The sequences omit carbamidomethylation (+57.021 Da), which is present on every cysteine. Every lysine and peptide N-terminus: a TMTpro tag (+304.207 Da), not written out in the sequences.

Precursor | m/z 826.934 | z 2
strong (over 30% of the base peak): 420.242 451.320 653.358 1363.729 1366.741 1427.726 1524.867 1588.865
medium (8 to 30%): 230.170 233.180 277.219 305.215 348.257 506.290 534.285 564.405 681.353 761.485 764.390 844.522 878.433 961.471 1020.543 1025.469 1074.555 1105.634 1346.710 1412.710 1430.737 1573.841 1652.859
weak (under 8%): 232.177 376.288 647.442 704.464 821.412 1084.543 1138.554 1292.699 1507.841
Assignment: DNFM(ox)GGM(ox)IK
Reliability: high
Mods: oxidation on M4 and oxidation on M7
Calculated mass: 1651.8559 Da
Intensity explained: 36%
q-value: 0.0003
Protein: Extended synaptotagmin-1 (ESYT1, A0A9F2QUH5)
Position in protein: 651-659
Precursor neutral mass: 1651.853 Da
Peak identities: 653.358: a(3) | 451.320: y(1) | 420.242: b(1) | 681.353: b(3) | 761.485: y(5)-CH4SO | 305.215: tag ion | 534.285: b(2) | 564.405: y(2) | 506.290: a(2) | 764.390: b(4)-CH4SO | 1652.859: parent | 1025.469: b(7)-CH4SO | 878.433: b(6)-CH4SO | 704.464: y(4)-CH4SO | 647.442: y(3)-CH4SO | 1138.554: b(8)-CH4SO | 821.412: b(5)-CH4SO

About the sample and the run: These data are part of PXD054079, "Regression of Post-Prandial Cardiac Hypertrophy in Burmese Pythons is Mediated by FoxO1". Organism of origin: Python bivittatus. Recorded for this sample: material: heart ventricle tissue; mixed: pooled feeding timepoints (TMT multiplex). The proteins were cleaved with trypsin. The mass spectrometer was Q Exactive HF-X. These are deconvoluted peaks, so an ion of higher charge, the precursor included, can appear at its 1+ m/z.